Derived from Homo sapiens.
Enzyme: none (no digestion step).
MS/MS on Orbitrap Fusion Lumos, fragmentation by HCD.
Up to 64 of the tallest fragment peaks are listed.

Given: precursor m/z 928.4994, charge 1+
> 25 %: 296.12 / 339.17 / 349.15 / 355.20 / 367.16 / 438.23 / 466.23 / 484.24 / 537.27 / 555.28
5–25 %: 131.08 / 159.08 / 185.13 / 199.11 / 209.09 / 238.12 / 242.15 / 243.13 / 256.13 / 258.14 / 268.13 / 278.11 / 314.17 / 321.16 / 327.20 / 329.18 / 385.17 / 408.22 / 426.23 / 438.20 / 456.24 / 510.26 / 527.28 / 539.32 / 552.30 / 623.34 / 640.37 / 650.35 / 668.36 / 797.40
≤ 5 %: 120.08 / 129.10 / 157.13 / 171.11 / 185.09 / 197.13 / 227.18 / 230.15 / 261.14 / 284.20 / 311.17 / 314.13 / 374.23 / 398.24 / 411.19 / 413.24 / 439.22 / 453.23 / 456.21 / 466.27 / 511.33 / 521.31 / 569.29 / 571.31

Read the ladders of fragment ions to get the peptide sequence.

For the precursor at m/z 928.4994 in charge state 1+, the neutral mass is 927.492 Da.

b series | from N-terminus | start H+ (1.007):
b? 314.13: +313.12 = an unresolved gap
b? 385.17: +71.04 = A
b? 484.24: +99.07 = V
b? 555.28: +71.04 = A
b? 668.36: +113.08 = L/I
b? 797.40: +129.04 = E
MH+ less water exceeds the last b ion by 113.09, corresponding to L/I

Combined: [313.12]AVALEL. These steps give only the mass of each gap. I and L are not distinguished.

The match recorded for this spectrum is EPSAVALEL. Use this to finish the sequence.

The gap of 313.12 is EPS, calculated 313.127.
The whole peptide comes to 927.491 Da, against 927.492 measured.

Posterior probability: 0.99
Peak identities: 466.23 b5-H2O, 367.16 b4-H2O, 537.27 b6-H2O, 555.28 b6, 484.24 b5, 355.20 internal-PSAV, 456.24 a5, 256.13 internal-PSA, 385.17 b4, 243.13 y2-H2O, 668.36 b7, 426.23 internal-PSAVA, 238.12 internal-PSA-H2O, 527.28 a6, 539.32 internal-PSAVAL, 640.37 a7, 185.13 internal-AL, 258.14 internal-SAV, 650.35 b7-H2O, 797.40 b8, 159.08 internal-SA, 329.18 internal-SAVA, 314.17 internal-ALE, 131.08 internal-SA-CO, 199.11 a2, 242.15 internal-AVA, 413.24 internal-VALE, 185.09 internal-PS, 261.14 y2, 314.13 b3, 157.13 internal-AL-CO, 284.20 internal-VAL, 171.11 internal-AV, 374.23 y3